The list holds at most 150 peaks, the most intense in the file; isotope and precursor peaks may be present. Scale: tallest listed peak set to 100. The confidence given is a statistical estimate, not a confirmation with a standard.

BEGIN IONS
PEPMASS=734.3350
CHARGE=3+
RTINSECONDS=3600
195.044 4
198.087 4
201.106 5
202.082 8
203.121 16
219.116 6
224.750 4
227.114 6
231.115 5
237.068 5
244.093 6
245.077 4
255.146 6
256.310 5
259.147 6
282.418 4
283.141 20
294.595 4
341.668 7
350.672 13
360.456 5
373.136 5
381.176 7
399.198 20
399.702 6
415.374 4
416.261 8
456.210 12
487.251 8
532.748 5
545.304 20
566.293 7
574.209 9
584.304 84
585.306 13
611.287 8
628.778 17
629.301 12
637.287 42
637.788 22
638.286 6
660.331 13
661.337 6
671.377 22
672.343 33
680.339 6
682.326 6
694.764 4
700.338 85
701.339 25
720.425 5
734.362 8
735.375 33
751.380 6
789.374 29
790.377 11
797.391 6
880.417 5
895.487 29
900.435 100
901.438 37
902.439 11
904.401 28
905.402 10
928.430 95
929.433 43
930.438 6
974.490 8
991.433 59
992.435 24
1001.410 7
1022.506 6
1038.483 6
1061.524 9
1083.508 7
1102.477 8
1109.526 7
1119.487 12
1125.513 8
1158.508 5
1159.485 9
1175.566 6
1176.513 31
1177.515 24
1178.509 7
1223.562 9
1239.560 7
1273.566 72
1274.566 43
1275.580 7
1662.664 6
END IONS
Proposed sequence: SRPSGGSAPMPGQSDEDEQIR, probability 99%
Modifications: none
Precursor mass error: +0.8 ppm
Organism: Chlorobaculum tepidum
Measured neutral mass: 2199.983 Da
Peaks accounted for: int SGG = 202.082, b2-NH3 = 227.114, int DE = 245.077, int PGQ = 283.141, b8-H2O(2+) = 341.668, b8(2+) = 350.672, int DEQ = 373.136, b9(2+) = 399.198, b9(2+)+i = 399.702, y3 = 416.261, b10-NH3(2+) = 456.210, b12-H2O(2+) = 532.748, y4 = 545.304, b7-H2O = 611.287, y11-NH3(2+) = 628.778, b7 = 629.301, y11(2+) = 637.287, y11(2+)+i = 637.788, y11(2+)+2i = 638.286, y5 = 660.331, y5+i = 661.337, a8 = 672.343, b8-H2O = 682.326, b8 = 700.338, b8+i = 701.339, y6 = 789.374, y6+i = 790.377, b9 = 797.391, a10 = 900.435, a10+i = 901.438, a10+2i = 902.439, y7 = 904.401, y7+i = 905.402, b10 = 928.430, b10+i = 929.433, b10+2i = 930.438, y8 = 991.433, y8+i = 992.435, y9 = 1119.487, y10-H2O = 1158.508, y10-NH3 = 1159.485, y10 = 1176.513, y10+i = 1177.515, y10+2i = 1178.509, y11 = 1273.566, y11+i = 1274.566

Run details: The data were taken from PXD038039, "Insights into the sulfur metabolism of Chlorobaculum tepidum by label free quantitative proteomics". The sample was taken from Chlorobaculum tepidum TLS. Sample details: material: whole cell lysate; time: 40 hours post incubation. Cleaved with trypsin. Method used for fragmentation: HCD.